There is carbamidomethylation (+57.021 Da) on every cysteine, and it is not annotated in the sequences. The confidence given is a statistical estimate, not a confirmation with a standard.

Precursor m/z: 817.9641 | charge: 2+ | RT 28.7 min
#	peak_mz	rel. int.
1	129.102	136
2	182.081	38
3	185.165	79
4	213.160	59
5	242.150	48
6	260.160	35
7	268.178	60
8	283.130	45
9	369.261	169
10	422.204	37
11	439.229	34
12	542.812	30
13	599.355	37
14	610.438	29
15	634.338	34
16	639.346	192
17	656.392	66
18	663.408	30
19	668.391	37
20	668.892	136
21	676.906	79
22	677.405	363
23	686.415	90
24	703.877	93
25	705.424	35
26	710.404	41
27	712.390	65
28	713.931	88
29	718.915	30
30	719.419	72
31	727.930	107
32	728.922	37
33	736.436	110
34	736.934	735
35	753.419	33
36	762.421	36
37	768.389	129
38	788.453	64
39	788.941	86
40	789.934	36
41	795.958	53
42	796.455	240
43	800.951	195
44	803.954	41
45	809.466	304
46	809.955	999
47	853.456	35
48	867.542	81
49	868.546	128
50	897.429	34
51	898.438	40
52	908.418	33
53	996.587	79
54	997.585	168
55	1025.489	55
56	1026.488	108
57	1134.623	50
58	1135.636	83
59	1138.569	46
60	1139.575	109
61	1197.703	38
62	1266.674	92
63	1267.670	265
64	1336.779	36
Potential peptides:
1) LVRKIQEESLRTY (99%)
Mods: none
Elemental formula: C72H123N21O22
Precursor error: -0.9 ppm
Intensity explained: 19%
Bonds covered: 10 of 12
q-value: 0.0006
Measured neutral mass: 1633.914 Da
Specificity: one end was not made by the enzyme
Order not shown by the fragments: L1-V2, S9-L10
Peak labels: 182.081: y1; 283.130: y2; 439.229: y3; 639.346: y5; 768.389: y6; 897.429: y7; 1025.489: y8; 1138.569: y9; 1266.674: y10; 213.160: b2; 369.261: b3; 610.438: b5; 867.542: b7; 996.587: b8; 676.906: b11^2+; 422.204: y3-17; 668.391: b11-17^2+; 718.915: b12-17^2+; 185.165: a2

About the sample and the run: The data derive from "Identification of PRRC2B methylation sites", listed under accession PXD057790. This sample is of Homo sapiens origin. The sample: strain: HEK 293T; extract: chymotrypsin digest. Protease used: chymotrypsin. Instrument and fragmentation method: Q Exactive, HCD.